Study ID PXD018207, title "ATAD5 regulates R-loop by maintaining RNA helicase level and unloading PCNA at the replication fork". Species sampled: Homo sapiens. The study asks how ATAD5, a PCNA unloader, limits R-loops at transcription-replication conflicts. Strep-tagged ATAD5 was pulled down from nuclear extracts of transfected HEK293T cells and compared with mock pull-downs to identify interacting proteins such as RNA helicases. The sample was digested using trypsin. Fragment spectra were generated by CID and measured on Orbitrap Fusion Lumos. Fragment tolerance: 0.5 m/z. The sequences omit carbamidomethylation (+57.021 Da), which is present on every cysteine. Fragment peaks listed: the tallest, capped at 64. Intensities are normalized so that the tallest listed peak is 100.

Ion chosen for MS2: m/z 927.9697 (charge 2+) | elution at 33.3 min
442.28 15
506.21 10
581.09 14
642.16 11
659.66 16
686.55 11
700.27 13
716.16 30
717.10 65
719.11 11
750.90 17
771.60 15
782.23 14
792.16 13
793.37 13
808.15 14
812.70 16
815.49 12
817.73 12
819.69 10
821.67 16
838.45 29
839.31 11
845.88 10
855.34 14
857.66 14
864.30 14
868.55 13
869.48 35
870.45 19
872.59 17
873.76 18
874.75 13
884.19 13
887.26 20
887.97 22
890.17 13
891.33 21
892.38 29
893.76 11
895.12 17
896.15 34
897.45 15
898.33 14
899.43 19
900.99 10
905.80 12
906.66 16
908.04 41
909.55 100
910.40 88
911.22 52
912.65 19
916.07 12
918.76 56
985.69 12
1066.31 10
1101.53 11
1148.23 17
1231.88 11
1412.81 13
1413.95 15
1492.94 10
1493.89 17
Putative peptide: LGRDPTNDLTFYVSQK selected as M+1 [20%] / LGRDPTN[Deamidated]DLTFYVSQK [20%]
Precursor neutral mass: 1853.925 Da (M+1 peak)
What each peak is for the first candidate:
442.28 15 b4
506.21 10 unassigned
581.09 14 unassigned
642.16 11 unassigned
659.66 16 unassigned
686.55 11 unassigned
700.27 13 unassigned
716.16 30 unassigned
717.10 65 unassigned
719.11 11 unassigned
750.90 17 unassigned
771.60 15 y6
782.23 14 unassigned
792.16 13 unassigned
793.37 13 unassigned
808.15 14 unassigned
812.70 16 unassigned
815.49 12 unassigned
817.73 12 unassigned
819.69 10 unassigned
821.67 16 unassigned
838.45 29 unassigned
839.31 11 unassigned
845.88 10 unassigned
855.34 14 y7-NH3
857.66 14 unassigned
864.30 14 unassigned
868.55 13 unassigned
869.48 35 b8
870.45 19 b8+i
872.59 17 y7
873.76 18 unassigned
874.75 13 unassigned
884.19 13 unassigned
887.26 20 unassigned
887.97 22 unassigned
890.17 13 unassigned
891.33 21 unassigned
892.38 29 unassigned
893.76 11 unassigned
895.12 17 unassigned
896.15 34 unassigned
897.45 15 unassigned
898.33 14 unassigned
899.43 19 unassigned
900.99 10 unassigned
905.80 12 unassigned
906.66 16 unassigned
908.04 41 unassigned
909.55 100 unassigned
910.40 88 unassigned
911.22 52 unassigned
912.65 19 unassigned
916.07 12 unassigned
918.76 56 prec-H2O^2
985.69 12 y8
1066.31 10 unassigned
1101.53 11 unassigned
1148.23 17 unassigned
1231.88 11 unassigned
1412.81 13 y12
1413.95 15 unassigned
1492.94 10 b13
1493.89 17 unassigned